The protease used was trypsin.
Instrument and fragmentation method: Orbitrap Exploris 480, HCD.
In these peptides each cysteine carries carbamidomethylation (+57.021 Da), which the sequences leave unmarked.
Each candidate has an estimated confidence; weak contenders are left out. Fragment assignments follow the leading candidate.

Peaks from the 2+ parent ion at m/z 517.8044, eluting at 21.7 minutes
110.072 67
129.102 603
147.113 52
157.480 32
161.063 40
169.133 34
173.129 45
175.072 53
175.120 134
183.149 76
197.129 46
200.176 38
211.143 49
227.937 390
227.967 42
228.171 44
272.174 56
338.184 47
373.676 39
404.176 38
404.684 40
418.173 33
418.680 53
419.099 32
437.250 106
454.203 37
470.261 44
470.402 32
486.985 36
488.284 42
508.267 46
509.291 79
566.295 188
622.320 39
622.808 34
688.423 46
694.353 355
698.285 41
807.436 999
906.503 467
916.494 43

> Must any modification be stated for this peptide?
Nope.

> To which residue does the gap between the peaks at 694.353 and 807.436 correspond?
Taking the difference yields 113.083, in agreement with leucine or isoleucine (L/I), residue mass 113.084.

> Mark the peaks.
175.120: y1 +R, 338.184: y2 +Y, 437.250: y3 +V, 566.295: y4 +E, 694.353: y5 +Q, 807.436: y6 +L, 906.503: y7 +V, 228.171: b2 +KV, 211.143: b2-NH3, 200.176: a2, 509.291: prec-NH3^2, 470.261: int(VLQE)

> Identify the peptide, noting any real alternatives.
KVLQEVYR
Match probability: 0.99